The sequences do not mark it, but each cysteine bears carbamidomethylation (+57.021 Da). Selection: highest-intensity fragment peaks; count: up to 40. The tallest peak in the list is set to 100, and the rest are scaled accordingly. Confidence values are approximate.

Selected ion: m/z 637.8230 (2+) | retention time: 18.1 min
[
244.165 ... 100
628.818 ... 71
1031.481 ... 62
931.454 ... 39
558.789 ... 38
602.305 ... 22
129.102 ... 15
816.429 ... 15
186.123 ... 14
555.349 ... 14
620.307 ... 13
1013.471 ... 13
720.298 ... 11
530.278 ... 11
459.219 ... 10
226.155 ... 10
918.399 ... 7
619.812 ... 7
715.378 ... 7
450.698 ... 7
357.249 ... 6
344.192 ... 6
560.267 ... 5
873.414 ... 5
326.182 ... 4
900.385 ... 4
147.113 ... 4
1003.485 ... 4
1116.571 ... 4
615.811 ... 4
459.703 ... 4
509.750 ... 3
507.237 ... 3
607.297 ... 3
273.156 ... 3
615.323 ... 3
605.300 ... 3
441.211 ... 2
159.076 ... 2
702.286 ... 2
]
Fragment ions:
y1-H2O	129.102
y1	147.113
b2	159.076
int GK	186.123
y2-H2O	226.155
y2	244.165
int SGK	273.156
b4-H2O	326.182
b4	344.192
y3	357.249
b5-H2O	441.211
b9-H2O++	450.698
b5	459.219
b9++	459.703
b10-H2O++	507.237
y9++	530.278
y5	555.349
y10++	558.789
b6	560.267
y11++	602.305
parent-H2O++	628.818
b7-H2O	702.286
y6	715.378
b7	720.298
y7	816.429
b9-H2O	900.385
b9	918.399
y8	931.454
a10	1003.485
b10-H2O	1013.471
b10	1031.481
y10	1116.571
Putative IDs: {"ASGKDTCPTLPK": "99%"}
Modifications: only the fixed ones; Molecular formula: C53H91N15O19S; Monoisotopic mass: 1273.6336 Da; Precursor error: -1.7 ppm; Intensity explained: 93%; Backbone bonds with an ion: 10 of 11; Order not shown by the fragments: P8-T9

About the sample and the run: Experimental condition: run type: standard. The fragmentation method was HCD. No biological sample was used; the peptides were synthesised.